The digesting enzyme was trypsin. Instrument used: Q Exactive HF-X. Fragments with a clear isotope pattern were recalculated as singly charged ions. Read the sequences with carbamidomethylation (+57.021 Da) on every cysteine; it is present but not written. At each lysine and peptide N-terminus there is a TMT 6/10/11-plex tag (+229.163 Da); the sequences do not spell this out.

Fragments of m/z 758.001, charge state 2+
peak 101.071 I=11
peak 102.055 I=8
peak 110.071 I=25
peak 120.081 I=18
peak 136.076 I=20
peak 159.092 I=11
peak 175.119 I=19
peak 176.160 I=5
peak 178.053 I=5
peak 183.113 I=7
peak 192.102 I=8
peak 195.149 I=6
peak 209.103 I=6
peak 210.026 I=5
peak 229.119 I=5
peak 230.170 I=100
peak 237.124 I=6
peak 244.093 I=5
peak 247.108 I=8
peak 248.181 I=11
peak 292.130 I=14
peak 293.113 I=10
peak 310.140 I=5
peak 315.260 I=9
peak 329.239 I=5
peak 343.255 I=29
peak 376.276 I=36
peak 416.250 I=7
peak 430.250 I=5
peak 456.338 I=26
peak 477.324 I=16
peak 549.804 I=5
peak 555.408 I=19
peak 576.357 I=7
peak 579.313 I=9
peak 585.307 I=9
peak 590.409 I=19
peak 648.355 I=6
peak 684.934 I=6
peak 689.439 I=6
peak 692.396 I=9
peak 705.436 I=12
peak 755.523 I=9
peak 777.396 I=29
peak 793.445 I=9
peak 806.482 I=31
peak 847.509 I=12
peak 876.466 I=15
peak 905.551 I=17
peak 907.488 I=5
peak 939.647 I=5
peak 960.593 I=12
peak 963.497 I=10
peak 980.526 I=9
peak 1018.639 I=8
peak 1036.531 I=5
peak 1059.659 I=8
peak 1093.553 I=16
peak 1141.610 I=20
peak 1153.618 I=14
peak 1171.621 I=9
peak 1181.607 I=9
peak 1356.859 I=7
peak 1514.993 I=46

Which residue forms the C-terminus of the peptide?
K (lysine).

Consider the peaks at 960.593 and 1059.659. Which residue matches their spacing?
Peak-to-peak difference 99.066; matches valine (V), residue mass 99.068.

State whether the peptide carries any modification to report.
No modifications to list.

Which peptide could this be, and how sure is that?
LLVLSALAEK
How sure: high
Other contenders: nothing close

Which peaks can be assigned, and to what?
376.276: y1
576.357: y3
689.439: y4
847.509: y6
960.593: y7
1059.659: y8
343.255: b1
456.338: b2
555.408: b3
755.523: b5
939.647: b7
315.260: a1
1514.993: p
102.055: immonium E
230.170: cleaved tag

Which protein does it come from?
tRNA (guanosine(18)-2'-O)-methyltransferase TARBP1 (TARBP1, Q13395), residues 230 to 239.

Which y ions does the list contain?
y1, y3, y4, y6, y7 and y8.

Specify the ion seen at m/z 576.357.
m/z: 576.357 | Ion: y3 | Description: the last 3 residues (AEK), charge 1+